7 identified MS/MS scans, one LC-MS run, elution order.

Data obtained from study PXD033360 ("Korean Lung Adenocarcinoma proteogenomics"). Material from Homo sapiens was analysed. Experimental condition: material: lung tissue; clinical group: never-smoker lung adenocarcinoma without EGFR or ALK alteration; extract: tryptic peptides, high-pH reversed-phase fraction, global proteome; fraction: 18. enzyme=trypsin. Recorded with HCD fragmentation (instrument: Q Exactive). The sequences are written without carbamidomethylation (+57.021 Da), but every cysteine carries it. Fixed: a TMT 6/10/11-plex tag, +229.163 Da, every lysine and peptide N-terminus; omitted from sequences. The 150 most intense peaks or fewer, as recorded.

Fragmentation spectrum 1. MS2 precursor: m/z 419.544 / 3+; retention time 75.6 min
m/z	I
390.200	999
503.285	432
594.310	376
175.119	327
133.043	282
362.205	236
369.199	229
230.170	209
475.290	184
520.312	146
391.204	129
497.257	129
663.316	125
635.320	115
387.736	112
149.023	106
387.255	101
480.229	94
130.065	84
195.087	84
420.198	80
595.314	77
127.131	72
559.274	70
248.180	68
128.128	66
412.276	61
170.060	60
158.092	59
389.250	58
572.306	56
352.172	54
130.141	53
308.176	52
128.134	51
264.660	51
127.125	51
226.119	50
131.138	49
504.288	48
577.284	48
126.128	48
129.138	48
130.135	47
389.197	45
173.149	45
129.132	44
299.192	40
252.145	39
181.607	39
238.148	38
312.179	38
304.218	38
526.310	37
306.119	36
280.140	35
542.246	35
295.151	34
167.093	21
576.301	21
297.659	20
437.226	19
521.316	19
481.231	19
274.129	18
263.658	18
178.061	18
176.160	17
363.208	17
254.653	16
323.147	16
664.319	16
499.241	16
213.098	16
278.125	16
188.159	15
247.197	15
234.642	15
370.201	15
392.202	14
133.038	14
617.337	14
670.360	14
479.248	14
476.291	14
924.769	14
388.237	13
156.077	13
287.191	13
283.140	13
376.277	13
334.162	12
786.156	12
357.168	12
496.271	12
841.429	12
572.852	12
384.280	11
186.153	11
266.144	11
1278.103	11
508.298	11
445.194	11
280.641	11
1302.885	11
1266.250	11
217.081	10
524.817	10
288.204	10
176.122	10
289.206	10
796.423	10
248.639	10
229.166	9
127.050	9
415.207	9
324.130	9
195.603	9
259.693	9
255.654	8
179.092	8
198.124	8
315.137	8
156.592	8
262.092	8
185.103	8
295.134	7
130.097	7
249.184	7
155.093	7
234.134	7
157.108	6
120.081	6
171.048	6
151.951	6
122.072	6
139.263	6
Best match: CLCPQGHR
Conf.: confident
From protein: Latent-transforming growth factor beta-binding protein 3 (LTBP3, Q9NS15)
Location: 850-857
Observed mass: 1255.610 Da
Residues the ladder does not order: none
Assignments: 126.13: reporter | 127.13: reporter | 127.13: reporter | 128.13: reporter | 128.13: reporter | 129.13: reporter | 129.14: reporter | 130.14: reporter | 130.14: reporter | 131.14: reporter | 133.04: imm(C(cam)) | 156.59: y2++ | 157.11: y1-H2O | 158.09: y1-NH3 | 167.09: int GH-CO | 175.12: y1 | 176.12: y1 iso1 | 185.10: y3++ | 195.09: int GH | 198.12: int PQ-CO | 226.12: int PQ | 230.17: cleaved tag | 283.14: int PQG | 295.15: y2-NH3 | 297.66: y5++ | 312.18: y2 | 323.15: int QGH | 352.17: y3-NH3 | 362.21: a1 | 363.21: a1 iso1 | 369.20: y3 | 370.20: y3 iso1 | 390.20: b1 | 391.20: b1 iso1 | 420.20: int PQGH | 475.29: a2 | 476.29: a2 iso1 | 479.25: y4-H2O | 480.23: y4-NH3 | 481.23: y4-NH3 iso1 | 497.26: y4 | 503.29: b2 | 504.29: b2 iso1 | 577.28: y5-NH3 | 594.31: y5 | 595.31: y5 iso1 | 635.32: a3 | 663.32: b3 | 664.32: b3 iso1

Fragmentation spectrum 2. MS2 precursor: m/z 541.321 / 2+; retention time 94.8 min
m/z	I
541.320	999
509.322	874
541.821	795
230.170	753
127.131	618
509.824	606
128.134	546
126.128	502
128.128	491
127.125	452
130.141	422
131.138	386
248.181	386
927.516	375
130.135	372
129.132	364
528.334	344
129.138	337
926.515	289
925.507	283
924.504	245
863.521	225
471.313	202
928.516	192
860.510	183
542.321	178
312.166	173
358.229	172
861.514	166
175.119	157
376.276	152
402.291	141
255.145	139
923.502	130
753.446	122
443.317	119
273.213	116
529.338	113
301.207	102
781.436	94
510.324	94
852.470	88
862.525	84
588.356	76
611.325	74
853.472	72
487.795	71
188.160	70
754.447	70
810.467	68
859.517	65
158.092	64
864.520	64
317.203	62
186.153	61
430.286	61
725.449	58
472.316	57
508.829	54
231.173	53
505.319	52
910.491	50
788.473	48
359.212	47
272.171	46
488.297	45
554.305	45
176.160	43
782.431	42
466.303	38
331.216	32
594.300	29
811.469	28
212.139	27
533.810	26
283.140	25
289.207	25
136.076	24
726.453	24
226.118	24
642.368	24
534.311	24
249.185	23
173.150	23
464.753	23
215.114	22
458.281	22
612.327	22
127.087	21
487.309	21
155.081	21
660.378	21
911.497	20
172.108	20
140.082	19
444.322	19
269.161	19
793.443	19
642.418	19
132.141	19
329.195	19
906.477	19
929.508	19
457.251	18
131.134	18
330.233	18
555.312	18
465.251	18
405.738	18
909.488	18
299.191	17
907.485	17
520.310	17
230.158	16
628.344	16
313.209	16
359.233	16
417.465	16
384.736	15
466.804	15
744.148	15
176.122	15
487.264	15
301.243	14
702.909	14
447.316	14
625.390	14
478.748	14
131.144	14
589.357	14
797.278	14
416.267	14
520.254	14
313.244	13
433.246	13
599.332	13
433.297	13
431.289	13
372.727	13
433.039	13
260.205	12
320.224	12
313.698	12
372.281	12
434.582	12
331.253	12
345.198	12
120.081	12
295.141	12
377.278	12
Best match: AGLGPQGPR
Conf.: confident
From protein: Neurogenic locus notch homolog protein 3 (NOTCH3, Q9UM47)
Location: 2070-2078
Observed mass: 1080.627 Da
Residues the ladder does not order: none
Assignments: 126.13: reporter | 127.13: reporter | 127.13: reporter | 128.13: reporter | 128.13: reporter | 129.13: reporter | 129.14: reporter | 130.14: reporter | 130.14: reporter | 131.13: reporter | 131.14: reporter | 131.14: reporter | 132.14: reporter iso1 | 158.09: y1-NH3 | 175.12: y1 | 176.12: y1 iso1 | 230.17: cleaved tag | 231.17: cleaved tag iso1 | 255.15: y2-NH3 | 272.17: y2 | 273.21: a1 | 283.14: int GPQ | 301.21: b1 | 312.17: y3-NH3 | 329.20: y3 | 330.23: a2 | 358.23: b2 | 359.23: b2 iso1 | 443.32: a3 | 444.32: a3 iso1 | 457.25: y4 | 471.31: b3 | 472.32: b3 iso1 | 528.33: b4 | 529.34: b4 iso1 | 541.32: prec++ | 541.82: prec++ iso1 | 542.32: prec++ iso2 | 554.31: y5 | 555.31: y5 iso1 | 594.30: y6-NH3 | 611.33: y6 | 612.33: y6 iso1 | 625.39: b5 | 725.45: a6 | 726.45: a6 iso1 | 753.45: b6 | 754.45: b6 iso1 | 781.44: y8 | 793.44: b7-NH3 | 810.47: b7 | 811.47: b7 iso1

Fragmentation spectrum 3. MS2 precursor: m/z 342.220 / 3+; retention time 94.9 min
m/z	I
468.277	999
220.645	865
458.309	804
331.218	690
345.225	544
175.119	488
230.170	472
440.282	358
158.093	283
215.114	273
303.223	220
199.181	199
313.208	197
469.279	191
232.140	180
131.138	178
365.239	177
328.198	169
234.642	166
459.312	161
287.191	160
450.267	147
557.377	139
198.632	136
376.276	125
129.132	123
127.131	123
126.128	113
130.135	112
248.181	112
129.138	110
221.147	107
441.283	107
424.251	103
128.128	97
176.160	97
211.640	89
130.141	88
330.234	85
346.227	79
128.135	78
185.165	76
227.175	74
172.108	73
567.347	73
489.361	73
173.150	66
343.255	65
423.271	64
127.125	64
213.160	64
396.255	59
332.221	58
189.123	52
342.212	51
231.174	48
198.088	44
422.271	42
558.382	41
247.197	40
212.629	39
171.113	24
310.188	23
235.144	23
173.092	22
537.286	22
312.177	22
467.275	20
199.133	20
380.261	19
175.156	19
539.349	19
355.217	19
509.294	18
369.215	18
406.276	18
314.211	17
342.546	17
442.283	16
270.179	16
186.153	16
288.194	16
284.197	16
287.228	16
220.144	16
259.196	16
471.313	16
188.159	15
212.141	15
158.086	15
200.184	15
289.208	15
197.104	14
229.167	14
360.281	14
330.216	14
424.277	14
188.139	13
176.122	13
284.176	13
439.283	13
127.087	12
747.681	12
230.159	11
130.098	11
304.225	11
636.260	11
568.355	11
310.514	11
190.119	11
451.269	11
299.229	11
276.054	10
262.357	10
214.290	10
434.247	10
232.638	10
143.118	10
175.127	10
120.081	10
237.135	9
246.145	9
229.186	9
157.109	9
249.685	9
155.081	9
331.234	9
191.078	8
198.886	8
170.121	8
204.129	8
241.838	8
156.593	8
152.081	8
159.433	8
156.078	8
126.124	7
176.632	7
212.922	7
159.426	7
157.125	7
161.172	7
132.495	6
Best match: THVLLGR
Conf.: confident
From protein: Major facilitator superfamily domain-containing protein 9 (MFSD9, Q8NBP5)
Location: 237-243
Observed mass: 1023.638 Da
Residues the ladder does not order: none
Assignments: 126.12: reporter | 126.13: reporter | 127.13: reporter | 127.13: reporter | 128.13: reporter | 128.14: reporter | 129.13: reporter | 129.14: reporter | 130.14: reporter | 130.14: reporter | 131.14: reporter | 143.12: int LG-CO | 157.11: y1-H2O | 158.09: y1-NH3 | 171.11: int LG | 175.12: y1 | 176.12: y1 iso1 | 185.17: int VL-CO | 199.18: int LL-CO | 200.18: int LL-CO iso1 | 213.16: int VL | 215.11: y2-NH3 | 227.18: int LL | 230.17: cleaved tag | 231.17: cleaved tag iso1 | 232.14: y2 | 234.64: b2++ | 235.14: b2++ iso1 | 237.14: int HV | 284.18: b3++ | 284.20: int LLG | 303.22: a1 | 304.23: a1 iso1 | 328.20: y3-NH3 | 331.22: b1 | 332.22: b1 iso1 | 345.23: y3 | 346.23: y3 iso1 | 440.28: a2 | 441.28: a2 iso1 | 442.28: a2 iso2 | 450.27: b2-H2O | 451.27: b2-H2O iso1 | 458.31: y4 | 459.31: y4 iso1 | 468.28: b2 | 469.28: b2 iso1 | 539.35: a3 | 557.38: y5 | 558.38: y5 iso1 | 567.35: b3 | 568.36: b3 iso1

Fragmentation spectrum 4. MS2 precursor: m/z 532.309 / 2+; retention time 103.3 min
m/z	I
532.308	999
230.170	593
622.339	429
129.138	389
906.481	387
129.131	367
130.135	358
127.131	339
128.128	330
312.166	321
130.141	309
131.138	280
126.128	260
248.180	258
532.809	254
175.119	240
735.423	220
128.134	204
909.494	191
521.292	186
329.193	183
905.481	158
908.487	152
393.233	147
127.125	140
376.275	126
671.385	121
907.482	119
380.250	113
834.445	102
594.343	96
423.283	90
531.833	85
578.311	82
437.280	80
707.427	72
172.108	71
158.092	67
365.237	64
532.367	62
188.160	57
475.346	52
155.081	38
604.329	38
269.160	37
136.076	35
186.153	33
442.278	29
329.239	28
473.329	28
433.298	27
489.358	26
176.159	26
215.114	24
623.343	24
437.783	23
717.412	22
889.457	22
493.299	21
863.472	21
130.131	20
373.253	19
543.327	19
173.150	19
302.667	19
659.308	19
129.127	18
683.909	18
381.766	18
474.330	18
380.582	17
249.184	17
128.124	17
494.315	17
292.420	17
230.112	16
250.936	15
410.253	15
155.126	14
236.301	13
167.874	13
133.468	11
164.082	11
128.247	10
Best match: YQTLPGR
Conf.: confident
From protein: Pleckstrin homology domain-containing family A member 7 (PLEKHA7, Q6IQ23)
Location: 1011-1017
Observed mass: 1062.603 Da
Residues the ladder does not order: P5-G6
Assignments: 126.13: reporter | 127.13: reporter | 127.13: reporter | 128.12: reporter | 128.13: reporter | 128.13: reporter | 129.13: reporter | 129.13: reporter | 129.14: reporter | 130.13: reporter | 130.14: reporter | 130.14: reporter | 131.14: reporter | 136.08: imm(Y) | 155.08: int PG | 158.09: y1-NH3 | 175.12: y1 | 215.11: y2-NH3 | 230.11: int QT | 230.17: cleaved tag | 312.17: y3-NH3 | 329.19: y3 | 365.24: a1 | 393.23: b1 | 442.28: y4 | 493.30: a2 | 521.29: b2 | 532.31: prec++ | 532.81: prec++ iso1 | 543.33: y5 | 594.34: a3 | 604.33: b3-H2O | 622.34: b3 | 623.34: b3 iso1 | 671.39: y6 | 707.43: a4 | 717.41: b4-H2O | 735.42: b4

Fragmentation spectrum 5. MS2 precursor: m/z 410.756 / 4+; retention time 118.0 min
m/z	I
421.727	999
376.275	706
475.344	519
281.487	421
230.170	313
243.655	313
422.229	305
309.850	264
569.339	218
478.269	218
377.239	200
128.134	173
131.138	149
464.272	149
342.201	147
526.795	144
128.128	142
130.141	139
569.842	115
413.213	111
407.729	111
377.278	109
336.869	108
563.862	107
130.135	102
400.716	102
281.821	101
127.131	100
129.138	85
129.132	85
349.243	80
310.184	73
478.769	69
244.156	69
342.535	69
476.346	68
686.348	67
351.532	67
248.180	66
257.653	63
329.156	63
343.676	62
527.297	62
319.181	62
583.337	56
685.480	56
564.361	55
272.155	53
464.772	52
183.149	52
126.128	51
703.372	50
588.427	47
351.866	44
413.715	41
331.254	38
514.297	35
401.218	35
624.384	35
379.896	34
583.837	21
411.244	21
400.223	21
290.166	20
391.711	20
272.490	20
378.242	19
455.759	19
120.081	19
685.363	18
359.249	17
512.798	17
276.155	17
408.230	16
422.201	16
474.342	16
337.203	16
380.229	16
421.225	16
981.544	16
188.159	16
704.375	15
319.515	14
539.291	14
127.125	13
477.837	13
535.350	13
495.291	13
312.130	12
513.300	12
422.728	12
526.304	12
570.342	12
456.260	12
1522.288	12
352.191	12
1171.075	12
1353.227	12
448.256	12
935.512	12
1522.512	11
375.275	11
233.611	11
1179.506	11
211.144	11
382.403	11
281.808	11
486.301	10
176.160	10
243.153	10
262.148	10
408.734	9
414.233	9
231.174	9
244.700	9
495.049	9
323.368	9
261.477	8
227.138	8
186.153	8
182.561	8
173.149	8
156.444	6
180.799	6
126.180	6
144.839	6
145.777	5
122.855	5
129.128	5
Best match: FHGDRIPIVK
Conf.: confident
From protein: Beta-1,3-glucosyltransferase (B3GLCT, Q6Y288)
Location: 279-288
Observed mass: 1638.995 Da
Residues the ladder does not order: none
Assignments: 120.08: imm(F) | 126.13: reporter | 127.13: reporter | 127.13: reporter | 128.13: reporter | 128.13: reporter | 129.13: reporter | 129.13: reporter | 129.14: reporter | 130.14: reporter | 130.14: reporter | 131.14: reporter | 183.15: int IP-CO | 211.14: int IP | 230.17: cleaved tag | 231.17: cleaved tag iso1 | 257.65: b2++ | 281.49: b5+++ | 281.82: b5+++ iso1 | 319.18: b6+++ | 319.52: b6+++ iso1 | 329.16: int GDR | 343.68: b4++ | 349.24: a1 | 351.53: b7+++ | 351.87: b7+++ iso1 | 359.25: y1-NH3 | 376.28: y1 | 377.24: b1 | 377.28: y1 iso1 | 378.24: b1 iso1 | 413.21: b5-NH3++ | 413.72: b5-NH3++ iso1 | 421.73: b5++ | 422.23: b5++ iso1 | 422.73: b5++ iso2 | 475.34: y2 | 476.35: y2 iso1 | 477.84: y6++ | 478.27: b6++ | 478.77: b6++ iso1 | 486.30: a2 | 514.30: b2 | 526.80: b7++ | 527.30: b7++ iso1 | 535.35: y7++ | 563.86: y8++ | 564.36: y8++ iso1 | 583.34: b8++ | 583.84: b8++ iso1 | 588.43: y3 | 685.48: y4 | 686.35: b4

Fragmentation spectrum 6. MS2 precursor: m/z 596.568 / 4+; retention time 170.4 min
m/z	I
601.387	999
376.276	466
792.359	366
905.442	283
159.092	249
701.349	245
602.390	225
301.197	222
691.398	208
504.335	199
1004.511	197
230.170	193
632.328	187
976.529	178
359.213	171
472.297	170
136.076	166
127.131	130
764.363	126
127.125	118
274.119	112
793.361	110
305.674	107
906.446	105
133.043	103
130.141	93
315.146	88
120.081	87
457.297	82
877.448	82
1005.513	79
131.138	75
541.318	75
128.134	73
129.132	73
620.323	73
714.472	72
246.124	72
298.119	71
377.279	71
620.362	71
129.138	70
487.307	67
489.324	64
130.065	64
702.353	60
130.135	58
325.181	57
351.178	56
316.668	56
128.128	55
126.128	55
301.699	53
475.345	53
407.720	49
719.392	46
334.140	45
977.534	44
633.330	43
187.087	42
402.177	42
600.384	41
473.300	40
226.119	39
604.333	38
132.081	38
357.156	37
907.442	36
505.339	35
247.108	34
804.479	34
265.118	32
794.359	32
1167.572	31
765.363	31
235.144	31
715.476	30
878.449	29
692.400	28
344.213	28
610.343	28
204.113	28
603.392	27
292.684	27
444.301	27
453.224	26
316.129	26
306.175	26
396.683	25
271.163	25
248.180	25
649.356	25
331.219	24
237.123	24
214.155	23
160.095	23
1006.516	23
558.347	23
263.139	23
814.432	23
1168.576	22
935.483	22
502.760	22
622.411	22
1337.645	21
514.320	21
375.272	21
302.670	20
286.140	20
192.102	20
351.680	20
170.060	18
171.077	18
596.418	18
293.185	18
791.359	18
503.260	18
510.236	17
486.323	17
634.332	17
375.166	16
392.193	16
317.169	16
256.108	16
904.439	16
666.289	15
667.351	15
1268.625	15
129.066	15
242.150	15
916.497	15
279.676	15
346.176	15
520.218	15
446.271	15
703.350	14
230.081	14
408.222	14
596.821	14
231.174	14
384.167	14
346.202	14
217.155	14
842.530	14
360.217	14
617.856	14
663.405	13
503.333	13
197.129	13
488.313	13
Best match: ELCCLVYTSWQIPQK
Conf.: confident
From protein: C-C motif chemokine 18 (CCL18, P55774)
Location: 28-42
Observed mass: 2382.243 Da
Residues the ladder does not order: S9-W10
Assignments: 126.13: reporter | 127.13: reporter | 127.13: reporter | 128.13: reporter | 128.13: reporter | 129.13: reporter | 129.14: reporter | 130.14: reporter | 130.14: reporter | 131.14: reporter | 133.04: imm(C(cam)) | 136.08: imm(Y) | 159.09: imm(W) | 160.10: imm(W) iso1 | 214.16: int QI-CO | 226.12: int PQ | 230.17: cleaved tag | 231.17: cleaved tag iso1 | 235.14: int VY-CO | 237.12: int YT-CO | 242.15: int QI | 246.12: int SW-CO | 247.11: int YT-H2O | 256.11: int SW-H2O | 263.14: int VY | 265.12: int YT | 274.12: int SW | 292.68: y3-NH3++ | 293.19: y3-NH3++ iso1 | 301.20: y3++ | 301.70: y3++ iso1 | 315.15: int WQ | 331.22: a1 | 357.16: int TSW-H2O | 359.21: b1 | 360.22: b1 iso1 | 375.17: int TSW | 376.28: y1 | 377.28: y1 iso1 | 384.17: int SWQ-H2O | 402.18: int SWQ | 444.30: a2 | 472.30: b2 | 473.30: b2 iso1 | 486.32: y2-H2O | 487.31: y2-NH3 | 488.31: y2-NH3 iso1 | 504.34: y2 | 505.34: y2 iso1 | 601.39: y3 | 602.39: y3 iso1 | 603.39: y3 iso2 | 604.33: a3 | 632.33: b3 | 633.33: b3 iso1 | 634.33: b3 iso2 | 714.47: y4 | 715.48: y4 iso1 | 764.36: a4 | 765.36: a4 iso1 | 792.36: b4 | 793.36: b4 iso1 | 794.36: b4 iso2 | 842.53: y5 | 877.45: a5 | 878.45: a5 iso1 | 905.44: b5 | 906.45: b5 iso1 | 907.44: b5 iso2 | 1004.51: b6 | 1005.51: b6 iso1 | 1006.52: b6 iso2 | 1167.57: b7 | 1168.58: b7 iso1 | 1268.63: b8 | 1337.65: b9-H2O

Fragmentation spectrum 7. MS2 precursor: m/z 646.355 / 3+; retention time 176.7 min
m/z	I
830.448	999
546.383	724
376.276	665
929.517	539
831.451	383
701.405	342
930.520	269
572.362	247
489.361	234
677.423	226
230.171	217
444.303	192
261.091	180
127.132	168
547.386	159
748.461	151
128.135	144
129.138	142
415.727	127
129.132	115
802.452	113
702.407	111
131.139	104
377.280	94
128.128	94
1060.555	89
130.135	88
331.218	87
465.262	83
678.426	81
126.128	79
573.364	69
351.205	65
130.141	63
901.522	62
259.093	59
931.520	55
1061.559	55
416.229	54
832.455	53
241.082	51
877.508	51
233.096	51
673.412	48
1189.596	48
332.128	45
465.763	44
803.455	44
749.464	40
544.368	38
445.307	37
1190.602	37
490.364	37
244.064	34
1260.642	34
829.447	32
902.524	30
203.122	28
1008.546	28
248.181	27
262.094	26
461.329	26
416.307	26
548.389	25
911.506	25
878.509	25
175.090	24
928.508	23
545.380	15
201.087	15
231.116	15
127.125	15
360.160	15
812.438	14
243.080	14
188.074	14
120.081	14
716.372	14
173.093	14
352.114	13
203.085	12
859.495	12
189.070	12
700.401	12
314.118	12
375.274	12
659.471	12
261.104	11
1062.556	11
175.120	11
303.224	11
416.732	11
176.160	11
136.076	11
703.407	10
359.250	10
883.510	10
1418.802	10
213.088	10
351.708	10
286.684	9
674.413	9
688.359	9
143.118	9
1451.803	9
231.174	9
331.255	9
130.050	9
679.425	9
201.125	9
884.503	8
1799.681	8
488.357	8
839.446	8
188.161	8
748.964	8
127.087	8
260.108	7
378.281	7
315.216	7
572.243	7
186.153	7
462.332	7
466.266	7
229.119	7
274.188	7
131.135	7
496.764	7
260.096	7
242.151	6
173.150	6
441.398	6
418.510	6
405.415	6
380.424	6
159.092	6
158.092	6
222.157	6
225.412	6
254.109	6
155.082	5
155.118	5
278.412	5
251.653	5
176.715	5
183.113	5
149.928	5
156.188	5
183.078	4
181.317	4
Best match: TLQEEVMEAMGIK
Conf.: confident
From protein: Large ribosomal subunit protein uL24m (MRPL24, Q96A35)
Location: 193-205
Observed mass: 1936.043 Da
Residues the ladder does not order: none
Assignments: 126.13: reporter | 127.13: reporter | 127.13: reporter | 128.13: reporter | 128.14: reporter | 129.13: reporter | 129.14: reporter | 130.14: reporter | 130.14: reporter | 131.14: reporter | 131.14: reporter | 173.09: int EA-CO | 175.09: int AM-CO | 183.08: int EA-H2O | 189.07: int MG | 201.09: int EA | 201.13: int EV-CO | 203.09: int AM | 203.12: int VM-CO | 229.12: int EV | 230.17: cleaved tag | 231.12: int VM | 231.17: cleaved tag iso1 | 233.10: int ME-CO | 241.08: int EE-H2O | 242.15: int LQ | 243.08: int ME-H2O | 259.09: int EE | 260.10: int EE iso1 | 260.11: int AMG | 261.09: int ME | 262.09: int ME iso1 | 303.22: a1 | 314.12: int MEA-H2O | 331.22: b1 | 332.13: int MEA | 359.25: y1-NH3 | 360.16: int EVM | 376.28: y1 | 377.28: y1 iso1 | 378.28: y1 iso2 | 416.31: a2 | 444.30: b2 | 445.31: b2 iso1 | 489.36: y2 | 490.36: y2 iso1 | 544.37: a3 | 546.38: y3 | 547.39: y3 iso1 | 548.39: y3 iso2 | 572.36: b3 | 573.36: b3 iso1 | 673.41: a4 | 674.41: a4 iso1 | 677.42: y4 | 678.43: y4 iso1 | 679.43: y4 iso2 | 701.41: b4 | 702.41: b4 iso1 | 703.41: b4 iso2 | 748.46: y5 | 749.46: y5 iso1 | 802.45: a5 | 803.46: a5 iso1 | 812.44: b5-H2O | 830.45: b5 | 831.45: b5 iso1 | 832.46: b5 iso2 | 859.50: y6-H2O | 877.51: y6 | 878.51: y6 iso1 | 901.52: a6 | 902.52: a6 iso1 | 911.51: b6-H2O | 929.52: b6 | 930.52: b6 iso1 | 931.52: b6 iso2 | 1008.55: y7 | 1060.56: b7 | 1061.56: b7 iso1 | 1062.56: b7 iso2 | 1189.60: b8 | 1190.60: b8 iso1 | 1260.64: b9